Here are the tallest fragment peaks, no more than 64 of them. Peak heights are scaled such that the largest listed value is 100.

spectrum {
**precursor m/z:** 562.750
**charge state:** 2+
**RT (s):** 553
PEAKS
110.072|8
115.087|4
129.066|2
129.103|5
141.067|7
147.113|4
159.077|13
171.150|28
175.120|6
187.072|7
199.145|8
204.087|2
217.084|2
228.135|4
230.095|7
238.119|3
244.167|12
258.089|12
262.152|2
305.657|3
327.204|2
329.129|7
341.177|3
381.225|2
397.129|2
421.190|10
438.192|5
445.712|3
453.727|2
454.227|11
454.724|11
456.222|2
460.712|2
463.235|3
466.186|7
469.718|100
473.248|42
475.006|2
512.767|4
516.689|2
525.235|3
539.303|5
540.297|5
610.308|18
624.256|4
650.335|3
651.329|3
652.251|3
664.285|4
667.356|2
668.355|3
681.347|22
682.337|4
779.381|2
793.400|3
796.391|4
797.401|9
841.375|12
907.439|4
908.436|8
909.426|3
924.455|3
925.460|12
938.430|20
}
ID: [Carbamidomethyl]-EPC[Carbamidomethyl]AHPNSR
Match confidence: 75%
Other contenders: E[Carbamidomethyl]PC[Carbamidomethyl]AHPNSR (confidence 15%)
These differ only in where the modification sits.
Precursor neutral mass: 1123.485 Da
Peaks accounted for (first sequence): 175.120 y1 +R, 262.152 y2 +S, 473.248 y4 +PN, 610.308 y5 +H, 305.657 y5++, 681.347 y6 +A, 341.177 y6++, 841.375 y7 +C[Carbamidomethyl], 421.190 y7++, 938.430 y8 +P, 469.718 y8++, 187.072 b1 +[Carbamidomethyl]-E, 652.251 b5, 456.222 y4-NH3, 460.712 y8-H2O++, 159.077 a1, 624.256 a5, 329.129 PC[Carbamidomethyl]A internal, 466.186 PC[Carbamidomethyl]AH internal, 110.072 imm. H

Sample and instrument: The sample is from Homo sapiens. The enzyme used for digestion was trypsin. Fragmentation was carried out by HCD, with Q Exactive as the instrument.